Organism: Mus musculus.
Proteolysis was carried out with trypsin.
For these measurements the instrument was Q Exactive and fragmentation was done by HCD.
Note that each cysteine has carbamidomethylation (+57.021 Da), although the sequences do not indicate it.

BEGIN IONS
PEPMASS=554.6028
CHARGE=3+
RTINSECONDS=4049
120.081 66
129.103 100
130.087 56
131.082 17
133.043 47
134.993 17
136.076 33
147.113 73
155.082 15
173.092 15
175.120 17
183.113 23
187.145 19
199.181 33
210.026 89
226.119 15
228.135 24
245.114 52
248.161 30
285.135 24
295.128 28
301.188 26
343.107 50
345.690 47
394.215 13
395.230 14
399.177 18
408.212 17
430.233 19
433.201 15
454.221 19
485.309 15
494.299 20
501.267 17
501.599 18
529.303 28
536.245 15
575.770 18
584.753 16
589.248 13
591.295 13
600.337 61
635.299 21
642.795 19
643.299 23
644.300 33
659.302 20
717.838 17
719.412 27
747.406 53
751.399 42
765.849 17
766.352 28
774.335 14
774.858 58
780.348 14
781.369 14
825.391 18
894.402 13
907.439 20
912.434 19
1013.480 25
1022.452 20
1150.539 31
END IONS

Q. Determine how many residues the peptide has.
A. It has 14 residues.

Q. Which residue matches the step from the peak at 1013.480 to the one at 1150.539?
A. Here the gap is 137.059, a match for histidine (H) with its residue mass of 137.059.

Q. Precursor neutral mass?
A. 1660.787 Da [(m/z − 1.00728) × 3].

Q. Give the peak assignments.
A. y1 at 147.113, y2 at 248.161, y3 at 395.230, y4 at 494.299, y8 at 912.434, y9 at 1013.480, y10 at 1150.539, y10²⁺ at 575.770, y11²⁺ at 644.300, y12²⁺ at 717.838, y13²⁺ at 774.858, b2 at 228.135, b10²⁺ at 584.753, y1-H2O at 129.103, y1-NH3 at 130.087, y11-H2O²⁺ at 635.299, y13-H2O²⁺ at 765.849, y13-NH3²⁺ at 766.352, internal-NFH at 399.177, imm(F) at 120.081

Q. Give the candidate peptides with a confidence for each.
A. INFHHTSSEDVFTK (0.99)
Another precursor seems to contribute: EACFAVEGPK (2+, m/z 554.26): y3 at 301.188, y4 at 430.233, y5 at 529.303, y6 at 600.337, y7 at 747.406, y8 at 907.439